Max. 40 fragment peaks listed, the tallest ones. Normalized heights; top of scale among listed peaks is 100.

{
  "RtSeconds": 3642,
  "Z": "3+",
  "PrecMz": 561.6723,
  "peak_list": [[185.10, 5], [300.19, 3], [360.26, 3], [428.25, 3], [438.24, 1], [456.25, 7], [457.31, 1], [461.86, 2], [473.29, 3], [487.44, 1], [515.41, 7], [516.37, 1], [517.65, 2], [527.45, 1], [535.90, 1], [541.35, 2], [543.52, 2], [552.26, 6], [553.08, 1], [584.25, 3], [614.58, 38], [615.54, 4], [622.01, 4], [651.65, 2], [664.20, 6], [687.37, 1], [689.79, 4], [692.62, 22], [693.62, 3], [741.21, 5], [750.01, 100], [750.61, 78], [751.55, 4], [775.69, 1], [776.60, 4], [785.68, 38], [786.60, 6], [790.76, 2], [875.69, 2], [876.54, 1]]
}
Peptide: LADGVVVGSALVDRIAK
How sure: 90%
Monoisotopic mass: 1681.9727 Da
Precursor error: +13.3 ppm
Explained intensity: 61%
Residues the ladder does not order: G8-K17
Fragment matches: {"b2": 185.10, "b3": 300.19, "a5": 428.25, "b5": 456.25, "b5 13C": 457.31, "y10++": 515.41, "y12++": 614.58, "y13++": 664.20, "y14++": 692.62, "y15++": 750.01, "y16-H2O++": 776.60, "y16++": 785.68}

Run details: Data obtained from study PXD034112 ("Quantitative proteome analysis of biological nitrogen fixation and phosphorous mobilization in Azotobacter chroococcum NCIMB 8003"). Sample details: organism: Azotobacter chroococcum; strain: NCIMB 8003; material: cells. For digestion, trypsin was used. Mass spectrometer Orbitrap Fusion, fragmentation CID. Expect fragment mass errors of up to 0.5 m/z.